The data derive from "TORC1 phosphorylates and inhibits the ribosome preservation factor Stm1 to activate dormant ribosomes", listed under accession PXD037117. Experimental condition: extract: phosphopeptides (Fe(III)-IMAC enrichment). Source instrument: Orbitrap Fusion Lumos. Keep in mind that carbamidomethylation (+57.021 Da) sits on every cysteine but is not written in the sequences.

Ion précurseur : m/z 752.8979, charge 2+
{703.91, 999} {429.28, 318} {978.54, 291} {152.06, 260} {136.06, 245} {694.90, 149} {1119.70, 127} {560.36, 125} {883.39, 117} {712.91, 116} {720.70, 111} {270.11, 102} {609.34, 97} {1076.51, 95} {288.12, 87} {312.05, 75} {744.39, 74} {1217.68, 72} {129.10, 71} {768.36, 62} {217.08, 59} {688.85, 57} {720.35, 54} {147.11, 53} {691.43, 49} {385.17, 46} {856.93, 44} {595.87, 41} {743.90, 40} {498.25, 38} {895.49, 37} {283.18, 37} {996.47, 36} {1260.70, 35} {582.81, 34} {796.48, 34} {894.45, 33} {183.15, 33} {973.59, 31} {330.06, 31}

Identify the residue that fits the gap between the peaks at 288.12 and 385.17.
A gap of 97.05 fits proline (P), residue mass 97.05.

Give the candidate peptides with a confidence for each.
(+42.01)-SSAPLLQRT(+79.97)PGKK (secure, 98%)

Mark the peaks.
147.11 [y(1)]; 429.28 [y(4)]; 894.45 [y(7)]; 1217.68 [y(10)]; 609.34 [y(10)++]; 217.08 [b(2)]; 288.12 [b(3)]; 385.17 [b(4)]; 498.25 [b(5)]; 1076.51 [b(9)]; 129.10 [y(1)-H2O]; 796.48 [y(7)-H3PO4]; 1119.70 [y(10)-H3PO4]; 560.36 [y(10)-H3PO4++]; 595.87 [y(11)-H3PO4++]; 270.11 [b(3)-H2O]; 978.54 [b(9)-H3PO4]; 1260.70 [b(12)-H3PO4]; 703.91 [precursor-H3PO4++]; 743.90 [precursor-H2O++]; 283.18 [internal PGK]

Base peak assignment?
m/z 703.91 is assigned as precursor-H3PO4++, that is, the whole peptide after loss of phosphoric acid.

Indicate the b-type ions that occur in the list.
b2, b3, b4, b5 and b9.